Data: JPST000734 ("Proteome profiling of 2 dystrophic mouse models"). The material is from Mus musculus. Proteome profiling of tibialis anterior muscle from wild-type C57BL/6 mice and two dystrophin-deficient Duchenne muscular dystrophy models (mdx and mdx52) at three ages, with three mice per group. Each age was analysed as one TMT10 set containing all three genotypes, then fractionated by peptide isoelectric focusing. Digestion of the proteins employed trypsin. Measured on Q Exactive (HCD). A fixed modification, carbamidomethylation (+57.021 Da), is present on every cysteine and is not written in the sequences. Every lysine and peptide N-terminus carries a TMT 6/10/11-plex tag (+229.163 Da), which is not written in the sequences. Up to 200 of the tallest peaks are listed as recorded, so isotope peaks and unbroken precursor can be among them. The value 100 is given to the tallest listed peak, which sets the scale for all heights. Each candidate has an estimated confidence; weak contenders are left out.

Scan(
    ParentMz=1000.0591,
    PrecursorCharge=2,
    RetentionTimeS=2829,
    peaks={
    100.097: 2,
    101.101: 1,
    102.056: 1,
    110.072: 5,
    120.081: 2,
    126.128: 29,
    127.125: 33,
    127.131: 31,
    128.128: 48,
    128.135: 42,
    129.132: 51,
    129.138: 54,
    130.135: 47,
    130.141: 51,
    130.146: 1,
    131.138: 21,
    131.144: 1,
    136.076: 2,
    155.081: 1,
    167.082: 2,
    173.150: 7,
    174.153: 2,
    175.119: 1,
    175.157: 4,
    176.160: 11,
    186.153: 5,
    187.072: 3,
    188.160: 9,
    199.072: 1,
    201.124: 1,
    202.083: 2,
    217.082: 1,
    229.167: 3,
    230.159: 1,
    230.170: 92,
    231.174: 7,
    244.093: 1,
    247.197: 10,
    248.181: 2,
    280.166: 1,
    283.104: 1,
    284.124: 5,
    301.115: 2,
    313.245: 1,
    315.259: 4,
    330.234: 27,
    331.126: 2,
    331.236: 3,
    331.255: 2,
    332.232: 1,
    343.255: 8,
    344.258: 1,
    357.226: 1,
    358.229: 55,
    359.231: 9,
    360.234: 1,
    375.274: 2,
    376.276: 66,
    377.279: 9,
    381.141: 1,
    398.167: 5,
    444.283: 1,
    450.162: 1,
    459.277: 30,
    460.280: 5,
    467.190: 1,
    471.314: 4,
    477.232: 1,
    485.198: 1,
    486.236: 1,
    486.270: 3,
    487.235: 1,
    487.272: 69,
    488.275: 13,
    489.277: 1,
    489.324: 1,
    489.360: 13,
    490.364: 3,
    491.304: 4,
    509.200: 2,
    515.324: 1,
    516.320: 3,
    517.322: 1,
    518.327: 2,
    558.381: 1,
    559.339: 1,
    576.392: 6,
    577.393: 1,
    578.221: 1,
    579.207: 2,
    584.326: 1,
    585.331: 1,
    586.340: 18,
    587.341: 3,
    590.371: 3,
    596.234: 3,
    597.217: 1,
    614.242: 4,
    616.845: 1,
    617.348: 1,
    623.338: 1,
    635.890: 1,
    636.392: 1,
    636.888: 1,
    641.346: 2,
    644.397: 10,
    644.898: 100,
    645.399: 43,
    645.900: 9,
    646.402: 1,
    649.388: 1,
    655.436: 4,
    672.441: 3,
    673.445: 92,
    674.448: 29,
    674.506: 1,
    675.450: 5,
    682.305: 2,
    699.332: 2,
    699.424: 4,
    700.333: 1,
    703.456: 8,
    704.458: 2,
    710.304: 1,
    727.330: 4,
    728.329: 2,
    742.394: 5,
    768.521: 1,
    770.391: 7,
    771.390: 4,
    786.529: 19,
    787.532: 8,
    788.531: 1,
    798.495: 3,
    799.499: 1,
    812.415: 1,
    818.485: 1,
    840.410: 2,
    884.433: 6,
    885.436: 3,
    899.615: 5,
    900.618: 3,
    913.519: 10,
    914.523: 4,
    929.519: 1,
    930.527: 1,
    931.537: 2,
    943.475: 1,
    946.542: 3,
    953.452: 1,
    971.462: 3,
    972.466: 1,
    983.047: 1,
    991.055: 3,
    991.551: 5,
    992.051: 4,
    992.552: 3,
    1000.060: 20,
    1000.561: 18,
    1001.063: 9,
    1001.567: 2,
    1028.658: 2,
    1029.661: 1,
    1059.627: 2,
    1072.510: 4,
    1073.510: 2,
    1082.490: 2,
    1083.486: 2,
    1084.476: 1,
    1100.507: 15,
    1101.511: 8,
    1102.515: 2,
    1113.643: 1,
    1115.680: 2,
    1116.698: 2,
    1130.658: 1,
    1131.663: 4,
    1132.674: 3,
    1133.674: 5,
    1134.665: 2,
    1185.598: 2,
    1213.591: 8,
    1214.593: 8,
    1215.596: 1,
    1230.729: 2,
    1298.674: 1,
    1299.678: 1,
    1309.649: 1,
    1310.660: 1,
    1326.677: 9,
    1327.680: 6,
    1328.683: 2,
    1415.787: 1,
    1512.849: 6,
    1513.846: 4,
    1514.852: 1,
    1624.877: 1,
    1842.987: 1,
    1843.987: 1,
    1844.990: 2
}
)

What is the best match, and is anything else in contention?
QEPGENSEILPSLK
Conf.: 99%

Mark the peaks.
mz,ion
102.056,immonium E
126.128,reporter
127.125,reporter
127.131,reporter
128.128,reporter
128.135,reporter
129.132,reporter
129.138,reporter
130.135,reporter
130.141,reporter
130.146,reporter
131.138,reporter
131.144,reporter
155.081,int. PG
187.072,int. GE
199.072,int. SE-H2O
201.124,int. SL
202.083,int. NS
217.082,int. SE
230.170,cleaved tag
231.174,cleaved tag iso1
244.093,int. EN
283.104,int. GEN-H2O
284.124,int. EPG
301.115,int. GEN
330.234,a1
331.126,int. ENS
331.236,a1 iso1
358.229,b1
359.231,b1 iso1
360.234,b1 iso2
376.276,y1
377.279,y1 iso1
398.167,int. PGEN
459.277,a2
460.280,a2 iso1
485.198,int. PGENS
487.272,b2
488.275,b2 iso1
489.277,b2 iso2
489.360,y2
490.364,y2 iso1
558.381,y3-H2O
576.392,y3
577.393,y3 iso1
584.326,b3
614.242,int. PGENSE
623.338,b4-H2O
641.346,b4
655.436,y4-H2O
673.445,y4
674.448,y4 iso1
675.450,y4 iso2
742.394,a5
768.521,y5-H2O
770.391,b5
771.390,b5 iso1
786.529,y5
787.532,y5 iso1
788.531,y5 iso2
884.433,b6
885.436,b6 iso1
899.615,y6
900.618,y6 iso1
943.475,a7
953.452,b7-H2O
971.462,b7
972.466,b7 iso1
991.055,precursor-H2O++
991.551,precursor-NH3++
992.051,precursor-NH3++ iso1
992.552,precursor-NH3++ iso2
1000.060,precursor++
1000.561,precursor++ iso1
1001.063,precursor++ iso2
1001.567,precursor++ iso3
1028.658,y7
1029.661,y7 iso1
1072.510,a8
1073.510,a8 iso1
1082.490,b8-H2O
1083.486,b8-H2O iso1
1100.507,b8
1101.511,b8 iso1
1102.515,b8 iso2
1115.680,y8
1185.598,a9
1213.591,b9
1214.593,b9 iso1
1215.596,b9 iso2
1298.674,a10
1299.678,a10 iso1
1309.649,b10-NH3
1310.660,b10-NH3 iso1
1326.677,b10
1327.680,b10 iso1
1328.683,b10 iso2
1415.787,y11
1512.849,y12
1513.846,y12 iso1
1514.852,y12 iso2
1624.877,y13-NH3

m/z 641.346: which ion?
m/z 641.346 is identified as b4, representing the first 4 residues (QEPG), charge 1+.

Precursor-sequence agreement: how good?
Calculated m/z: 1000.0592; error: -0.1 ppm.